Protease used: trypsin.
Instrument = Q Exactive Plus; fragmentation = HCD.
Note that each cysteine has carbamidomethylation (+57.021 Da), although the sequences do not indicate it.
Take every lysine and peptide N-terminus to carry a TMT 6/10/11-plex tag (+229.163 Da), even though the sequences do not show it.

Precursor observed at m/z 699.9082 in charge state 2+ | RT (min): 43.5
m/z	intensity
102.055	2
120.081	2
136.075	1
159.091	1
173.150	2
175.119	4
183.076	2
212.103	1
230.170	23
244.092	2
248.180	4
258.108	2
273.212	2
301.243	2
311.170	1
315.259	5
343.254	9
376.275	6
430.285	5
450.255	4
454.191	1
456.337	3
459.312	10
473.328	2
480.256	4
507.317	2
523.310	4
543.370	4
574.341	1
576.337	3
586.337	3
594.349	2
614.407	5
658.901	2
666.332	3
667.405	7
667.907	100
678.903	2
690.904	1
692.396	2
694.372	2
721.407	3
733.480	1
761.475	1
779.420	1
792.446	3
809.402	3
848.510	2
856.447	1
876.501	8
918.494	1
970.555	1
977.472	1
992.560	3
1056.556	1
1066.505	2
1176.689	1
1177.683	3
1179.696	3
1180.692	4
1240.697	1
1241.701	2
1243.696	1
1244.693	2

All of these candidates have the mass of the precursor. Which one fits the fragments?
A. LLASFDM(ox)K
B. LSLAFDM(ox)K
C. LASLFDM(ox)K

Option B: LSLAFDM(ox)K. In terms of matched b and y ions, the counts are 8 for A, 10 for B and 7 for C.

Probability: 0.99
Ions assigned:
120.081 → F immonium
230.170 → whole tag
315.259 → a1+
343.254 → b1+
376.275 → y1+
430.285 → b2+
459.312 → y2-CH4SO+
523.310 → y2+
543.370 → b3+
574.341 → y3-CH4SO+
614.407 → b4+
667.907 → parent-CH4SO++
690.904 → parent-H2O++
721.407 → y4-CH4SO+
733.480 → a5+
761.475 → b5+
792.446 → y5-CH4SO+
848.510 → a6+
856.447 → y5+
876.501 → b6+
992.560 → y7-CH4SO+
1056.556 → y7+